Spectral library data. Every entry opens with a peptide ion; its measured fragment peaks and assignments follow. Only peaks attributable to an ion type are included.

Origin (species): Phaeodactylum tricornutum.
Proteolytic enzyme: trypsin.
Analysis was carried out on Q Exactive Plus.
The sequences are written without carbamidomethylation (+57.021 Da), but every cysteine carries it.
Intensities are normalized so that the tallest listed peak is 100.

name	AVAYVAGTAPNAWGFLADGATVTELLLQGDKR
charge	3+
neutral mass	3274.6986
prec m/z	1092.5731
m/z  Abund  ion
235.106  22.2  AY internal
235.142  15.6  YV-CO internal
242.148  95.2  b3
263.139  8.7  YV internal
283.138  50.4  APN internal
303.212  100.0  y2
334.174  48.7  VAY internal
354.174  8.3  APNA internal
377.217  39.8  a4
405.211  96.9  b4
469.214  17.2  PNAW internal
475.257  27.7  y4
504.278  18.6  b5
575.309  8.6  b6
603.315  22.9  y5
673.304  17.8  PNAWGF internal
715.375  16.2  b8-H2O
716.405  29.5  y6
786.401  27.3  b9-H2O
829.487  30.2  y7
942.565  20.0  y8
1071.620  8.4  y9
1095.566  7.1  y20²⁺
1172.665  50.4  y10
1236.646  96.4  y23²⁺
1271.722  17.4  y11
1272.171  16.2  y24²⁺
1272.666  39.5  y24²⁺+i
1351.194  24.9  y26²⁺
1372.781  28.7  y12
1386.716  38.5  y27²⁺
1500.833  81.3  y14
1615.866  49.8  y15
1686.887  54.6  y16
1799.964  37.6  y17
1947.055  11.7  y18
2004.072  38.1  y19
Probability: 99%

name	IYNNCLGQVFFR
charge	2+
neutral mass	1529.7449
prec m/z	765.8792
m/z  Abund  ion
249.159  54.3  a2
277.153  19.5  b2
322.187  27.1  y2
469.253  38.5  y3
568.328  19.5  y4
753.402  100.0  y6
866.489  42.9  y7
1026.516  40.8  y8
1140.557  38.8  y9
1254.602  52.9  y10
1417.652  20.3  y11
Probability: 99%